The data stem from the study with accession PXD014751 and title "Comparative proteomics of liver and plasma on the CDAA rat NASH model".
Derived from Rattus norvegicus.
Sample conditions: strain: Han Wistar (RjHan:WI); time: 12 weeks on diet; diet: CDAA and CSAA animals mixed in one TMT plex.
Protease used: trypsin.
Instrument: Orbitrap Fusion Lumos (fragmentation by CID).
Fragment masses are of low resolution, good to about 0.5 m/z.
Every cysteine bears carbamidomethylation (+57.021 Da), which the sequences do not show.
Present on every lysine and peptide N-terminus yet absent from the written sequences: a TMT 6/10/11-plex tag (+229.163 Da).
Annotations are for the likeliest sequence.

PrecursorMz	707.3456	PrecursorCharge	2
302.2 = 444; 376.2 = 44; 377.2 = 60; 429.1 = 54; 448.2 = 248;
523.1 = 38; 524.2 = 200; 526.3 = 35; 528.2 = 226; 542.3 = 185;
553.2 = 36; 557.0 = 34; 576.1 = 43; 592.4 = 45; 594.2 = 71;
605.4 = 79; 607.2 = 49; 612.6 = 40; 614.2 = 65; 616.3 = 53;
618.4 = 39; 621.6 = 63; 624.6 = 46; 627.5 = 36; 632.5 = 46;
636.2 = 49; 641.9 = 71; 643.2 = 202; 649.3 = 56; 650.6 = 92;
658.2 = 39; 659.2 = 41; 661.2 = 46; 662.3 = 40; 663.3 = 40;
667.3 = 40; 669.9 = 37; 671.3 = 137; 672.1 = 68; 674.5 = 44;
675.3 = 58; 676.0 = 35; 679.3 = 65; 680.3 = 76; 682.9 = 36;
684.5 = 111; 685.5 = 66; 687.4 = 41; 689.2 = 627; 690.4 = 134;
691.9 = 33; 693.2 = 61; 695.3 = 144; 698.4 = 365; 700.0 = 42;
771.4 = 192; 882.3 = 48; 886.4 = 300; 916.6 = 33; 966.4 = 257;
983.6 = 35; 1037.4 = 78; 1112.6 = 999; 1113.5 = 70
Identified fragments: 302.2: y(2); 377.2: b(1); 448.2: b(2); 528.2: y(4); 643.2: y(5); 698.4: precursor-H2O^2+; 771.4: b(5); 886.4: b(6); 966.4: y(8); 983.6: b(7); 1037.4: y(9); 1112.6: b(8); 1113.5: b(8) M+1
Proposed peptide: FAPPEDPEPW 0.99
Modifications: only the fixed ones; Elemental formula: C65[13C]4H93N12[15N]O19; Theoretical neutral mass: 1412.6815 Da; Error: -3.4 ppm; Residues the ladder does not order: P3-E5, P9-W10